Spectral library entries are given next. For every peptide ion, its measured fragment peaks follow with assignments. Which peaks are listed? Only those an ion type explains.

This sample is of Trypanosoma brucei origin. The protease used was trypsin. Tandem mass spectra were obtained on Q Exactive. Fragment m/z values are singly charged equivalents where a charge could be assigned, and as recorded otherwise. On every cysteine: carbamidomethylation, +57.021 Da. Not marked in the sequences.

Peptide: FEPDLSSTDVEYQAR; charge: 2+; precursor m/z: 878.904
102.056	2	imm E
120.081	34	imm F
136.076	26	imm Y
175.119	15	y1
185.092	13	int(PD-CO)
201.123	7	int(LS)
213.087	82	int(PD)
246.156	4	y2
249.124	36	a2
277.118	19	b2
326.171	38	int(PDL)
374.214	8	y3
413.204	16	int(PDLS)
537.278	21	y4
666.320	31	y5
765.390	35	y6
981.464	40	y8
1068.496	78	y9
1137.508	3	y10-H2O
1155.530	100	y10
1268.613	36	y11
1462.678	13	y13-H2O
1480.687	92	y13
Confidence: near certain

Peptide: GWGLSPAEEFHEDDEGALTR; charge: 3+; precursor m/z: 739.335
102.056	6	imm E
110.072	9	imm H
120.081	12	imm F
143.118	7	int(GL-CO)
157.134	23	int(AL-CO)
159.092	10	imm W
169.098	7	int(PA)
171.113	6	int(GL)
175.119	17	y1
185.129	26	int(AL)
201.124	30	int(LS)
216.114	32	a2
244.109	29	b2
258.144	8	int(GLS)
298.139	8	int(PAE)
301.130	33	b3
427.184	8	int(PAEE)
517.312	12	y5
646.355	15	y6
711.313	5	int(PAEEFH)
761.381	11	y7
765.334	6	y13-H2O^2
780.366	7	b8-H2O
876.401	18	y8
1005.450	24	y9
1142.509	29	y10
1289.577	21	y11
1418.620	14	y12
1547.661	10	y13
1618.698	14	y14
1697.743	8	y15-H2O
1715.753	100	y15
1802.785	62	y16
1915.863	6	y17
1972.889	40	y18
Confidence: near certain